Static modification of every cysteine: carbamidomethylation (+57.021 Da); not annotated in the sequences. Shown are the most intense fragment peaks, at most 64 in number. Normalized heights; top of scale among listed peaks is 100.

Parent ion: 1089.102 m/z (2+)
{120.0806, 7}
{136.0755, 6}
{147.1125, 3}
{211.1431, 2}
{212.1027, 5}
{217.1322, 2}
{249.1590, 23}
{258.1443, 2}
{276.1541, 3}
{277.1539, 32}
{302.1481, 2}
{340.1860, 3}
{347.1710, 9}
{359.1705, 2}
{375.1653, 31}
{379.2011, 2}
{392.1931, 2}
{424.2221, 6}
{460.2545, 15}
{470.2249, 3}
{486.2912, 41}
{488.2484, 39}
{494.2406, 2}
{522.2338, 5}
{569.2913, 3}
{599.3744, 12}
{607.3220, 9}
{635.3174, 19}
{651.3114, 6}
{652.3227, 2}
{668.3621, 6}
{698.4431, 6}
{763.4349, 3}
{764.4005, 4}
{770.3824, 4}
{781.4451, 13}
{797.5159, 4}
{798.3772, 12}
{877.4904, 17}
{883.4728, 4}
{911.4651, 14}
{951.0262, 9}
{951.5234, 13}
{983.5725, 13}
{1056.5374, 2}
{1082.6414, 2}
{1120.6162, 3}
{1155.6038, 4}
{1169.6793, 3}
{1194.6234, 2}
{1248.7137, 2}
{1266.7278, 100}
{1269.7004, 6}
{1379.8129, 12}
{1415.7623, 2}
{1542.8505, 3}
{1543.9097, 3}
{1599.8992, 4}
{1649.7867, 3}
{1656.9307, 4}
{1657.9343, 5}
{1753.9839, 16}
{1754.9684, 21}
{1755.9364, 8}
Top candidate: YIFPGGYIPSVGEVVLPLEK
Estimated probability: 0.99
Modified residues: none | Chemical formula: C106H161N21O28 | Explained intensity: 80% | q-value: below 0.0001 | Species: Rhizobium johnstonii | Residues the ladder does not order: Y1-I2, G12-E13, P17-L18
Fragment ions: 147.1125 y1 +K, 276.1541 y2 +E, 486.2912 y4 +PL, 599.3744 y5 +L, 698.4431 y6 +V, 797.5159 y7 +V, 983.5725 y9 +GE, 1082.6414 y10 +V, 1169.6793 y11 +S, 1266.7278 y12 +P, 1379.8129 y13 +I, 1599.8992 y15 +GY, 1656.9307 y16 +G, 1753.9839 y17 +P, 877.4904 y17++, 951.0262 y18++ +F, 277.1539 b2 +YI, 424.2221 b3 +F, 635.3174 b6 +PGG, 798.3772 b7 +Y, 911.4651 b8 +I, 1194.6234 b11 +PSV, 258.1443 y2-H2O, 1248.7137 y12-H2O, 763.4349 y14-NH3++, 249.1590 a2, 607.3220 a6, 770.3824 a7, 883.4728 a8, 211.1431 int IP, 212.1027 int PGG, 302.1481 int FPG, 340.1860 int PLE, 359.1705 int FPGG, 375.1653 int PGGY, 470.2249 int PSVGE, 488.2484 int PGGYI, 569.2913 int PSVGEV, 120.0806 immonium F, 136.0755 immonium Y, 951.5234 y18++ M+1, 1657.9343 y16 M+1

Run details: Proteins were digested with trypsin. The spectra come from Orbitrap Exploris 480, and fragmentation was by HCD.